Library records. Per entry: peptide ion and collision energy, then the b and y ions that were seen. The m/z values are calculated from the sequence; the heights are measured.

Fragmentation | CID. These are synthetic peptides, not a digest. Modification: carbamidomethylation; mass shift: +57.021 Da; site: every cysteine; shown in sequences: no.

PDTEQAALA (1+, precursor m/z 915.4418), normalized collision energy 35
314.135 4 b3
443.177 9 b4
473.272 4 y5
571.236 14 b5
602.314 2 y6
642.273 16 b6
703.362 1 y7
713.310 47 b7
826.394 100 b8

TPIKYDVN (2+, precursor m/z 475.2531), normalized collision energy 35
199.108 15 b2
232.129 5 y2
312.192 11 b3
347.156 3 y3
359.692 3 b6^2
376.203 11 y6^2
409.226 25 b7^2
424.729 100 y7^2
440.287 7 b4
510.219 6 y4
603.350 3 b5
638.314 27 y5
718.377 12 b6
751.398 43 y6
817.445 96 b7
848.451 6 y7

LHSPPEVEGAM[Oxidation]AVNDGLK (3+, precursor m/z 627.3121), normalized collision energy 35
216.626 2 y4^2
251.150 6 b2
260.197 3 y2
266.648 2 b5^2
273.648 1 y5^2
317.218 11 y3
331.169 1 b6^2
338.182 3 b3
358.701 2 y7^2
380.703 11 b7^2
432.245 73 y4
435.235 2 b4
445.224 21 b8^2
467.737 22 y9^2
473.735 30 b9^2
496.247 57 y10^2
509.254 80 b10^2
532.288 2 b5
546.288 82 y5
560.769 37 y11^2
582.771 68 b11^2
610.303 25 y12^2
618.290 74 b12^2
645.357 100 y6
661.330 18 b6
667.824 85 b13^2
674.824 1 y13^2
716.394 98 y7
723.351 2 y14^2
724.846 42 b14^2
760.399 32 b7
771.877 4 y15^2
782.359 23 b15^2
810.870 13 b16^2
815.393 22 y16^2
863.429 71 y8
867.412 90 b17^2
889.441 37 b8
934.466 8 y9
946.463 11 b9
991.488 23 y10
1017.500 17 b10
1120.530 5 y11

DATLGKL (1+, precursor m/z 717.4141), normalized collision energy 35
260.197 26 y2
288.119 42 b3
317.218 57 y3
401.203 26 b4
430.302 48 y4
458.225 67 b5
531.350 46 y5
586.320 40 b6
602.387 100 y6

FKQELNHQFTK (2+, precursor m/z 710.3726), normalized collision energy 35
248.160 7 y2
276.171 37 b2
387.698 4 y6^2
395.229 26 y3
404.229 26 b3
513.262 4 b8^2
523.287 30 y4
533.272 11 b4
572.791 37 y9^2
586.796 11 b9^2
637.320 100 b10^2
646.356 81 b5
660.346 44 y5
760.399 15 b6
774.389 63 y6
887.473 67 y7
897.458 37 b7
1016.516 74 y8
1025.516 44 b8
1144.575 89 y9
1172.585 33 b9
1273.632 15 b10

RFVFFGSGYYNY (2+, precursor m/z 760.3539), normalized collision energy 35
296.124 18 y2
403.245 20 b3
459.187 12 y3
531.264 18 b9^2
550.314 43 b4
612.795 18 b10^2
622.251 10 y4
669.817 100 b11^2
679.272 25 y5
697.382 67 b5
754.404 8 b6
823.326 43 y7
841.436 38 b7
898.457 20 b8
970.394 22 y8
1061.520 77 b9
1117.463 27 y9
1216.531 5 y10
1224.584 80 b10
1338.627 8 b11